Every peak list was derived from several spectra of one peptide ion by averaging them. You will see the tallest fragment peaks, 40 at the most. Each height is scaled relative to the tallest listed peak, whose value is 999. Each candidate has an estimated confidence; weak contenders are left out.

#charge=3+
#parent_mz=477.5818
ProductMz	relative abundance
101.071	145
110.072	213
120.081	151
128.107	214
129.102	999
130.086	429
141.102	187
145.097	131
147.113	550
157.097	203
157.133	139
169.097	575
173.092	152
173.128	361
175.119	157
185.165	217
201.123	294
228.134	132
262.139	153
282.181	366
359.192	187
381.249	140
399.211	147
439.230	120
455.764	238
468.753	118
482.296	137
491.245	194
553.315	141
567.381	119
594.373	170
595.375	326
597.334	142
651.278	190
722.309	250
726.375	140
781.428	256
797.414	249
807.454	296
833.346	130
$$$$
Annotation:
101.071	Q immonium
129.102	y1-H2O
130.086	y1-NH3
147.113	y1
173.128	a2
201.123	b2
262.139	y2
282.181	int PAI
381.249	int PAIV
482.296	b5
491.245	y4
651.278	y5
722.309	y6
833.346	y7-NH3
Putative IDs:
- VTPAIVQAC(cam)TQDK (prob. 99%)
PTMs: carbamidomethylation on C9; Calculated mass: 1429.7235 Da; Intensity explained: 46%; Protein's organism: Escherichia coli

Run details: Taxonomy: Escherichia coli. Which fragmentation method? HCD.